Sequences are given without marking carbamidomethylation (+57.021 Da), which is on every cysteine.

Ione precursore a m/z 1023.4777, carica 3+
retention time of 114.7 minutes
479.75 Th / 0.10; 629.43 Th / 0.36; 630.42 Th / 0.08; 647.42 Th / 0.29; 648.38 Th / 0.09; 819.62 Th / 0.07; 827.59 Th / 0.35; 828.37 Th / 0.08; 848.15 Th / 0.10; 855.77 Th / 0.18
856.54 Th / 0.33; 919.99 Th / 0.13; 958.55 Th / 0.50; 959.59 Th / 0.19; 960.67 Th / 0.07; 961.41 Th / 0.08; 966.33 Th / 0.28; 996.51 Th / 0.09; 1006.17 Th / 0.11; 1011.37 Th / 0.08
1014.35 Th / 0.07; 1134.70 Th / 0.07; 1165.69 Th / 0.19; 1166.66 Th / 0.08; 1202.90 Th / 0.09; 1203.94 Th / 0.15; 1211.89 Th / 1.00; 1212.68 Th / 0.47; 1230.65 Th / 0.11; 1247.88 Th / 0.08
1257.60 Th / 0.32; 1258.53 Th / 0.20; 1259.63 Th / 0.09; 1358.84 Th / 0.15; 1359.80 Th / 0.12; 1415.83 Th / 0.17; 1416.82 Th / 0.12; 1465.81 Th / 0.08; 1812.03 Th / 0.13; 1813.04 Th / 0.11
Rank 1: GLPGPPGAPGPQGFQGPP[Oxidation]GEP[Oxidation]GEP[Oxidation]GASGPM[Oxidation]GPR (0.15); GLPGPPGAPGPQGFQGPP[Oxidation]GEP[Oxidation]GEP[Oxidation]GASGP[Oxidation]MGPR (0.10); GLPGPPGAPGPQGFQGPP[Oxidation]GEP[Oxidation]GEP[Oxidation]GASGPMGP[Oxidation]R (0.10)
Measured neutral mass: 3067.411 Da
Fragment ions (top candidate):
479.75 Th / 0.10 y10^2+; 629.43 Th / 0.36 b8-H2O or y13^2+; 630.42 Th / 0.08 y6; 647.42 Th / 0.29 b8; 648.38 Th / 0.09 b8 iso1; 819.62 Th / 0.07 ?; 827.59 Th / 0.35 y17^2+; 828.37 Th / 0.08 ?; 848.15 Th / 0.10 ?; 855.77 Th / 0.18 y18^2+
856.54 Th / 0.33 ?; 919.99 Th / 0.13 y19^2+; 958.55 Th / 0.50 y10; 959.59 Th / 0.19 y10 iso1; 960.67 Th / 0.07 ?; 961.41 Th / 0.08 ?; 966.33 Th / 0.28 ?; 996.51 Th / 0.09 ?; 1006.17 Th / 0.11 ?; 1011.37 Th / 0.08 ?
1014.35 Th / 0.07 ?; 1134.70 Th / 0.07 y23^2+; 1165.69 Th / 0.19 ?; 1166.66 Th / 0.08 ?; 1202.90 Th / 0.09 ?; 1203.94 Th / 0.15 ?; 1211.89 Th / 1.00 y25^2+; 1212.68 Th / 0.47 ?; 1230.65 Th / 0.11 b14; 1247.88 Th / 0.08 ?
1257.60 Th / 0.32 y13; 1258.53 Th / 0.20 y13 iso1; 1259.63 Th / 0.09 ?; 1358.84 Th / 0.15 b15; 1359.80 Th / 0.12 b15 iso1; 1415.83 Th / 0.17 b16; 1416.82 Th / 0.12 b16 iso1; 1465.81 Th / 0.08 ?; 1812.03 Th / 0.13 b20; 1813.04 Th / 0.11 b20 iso1

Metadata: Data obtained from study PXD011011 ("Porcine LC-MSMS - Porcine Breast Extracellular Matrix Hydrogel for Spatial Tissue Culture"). Organism of origin: Sus scrofa domesticus. The sample: material: decellularized breast fatty tissue extracellular matrix. Digestion enzyme: trypsin. MS/MS acquired on LTQ Orbitrap Elite. MS2 resolution: low (0.5 m/z tolerance).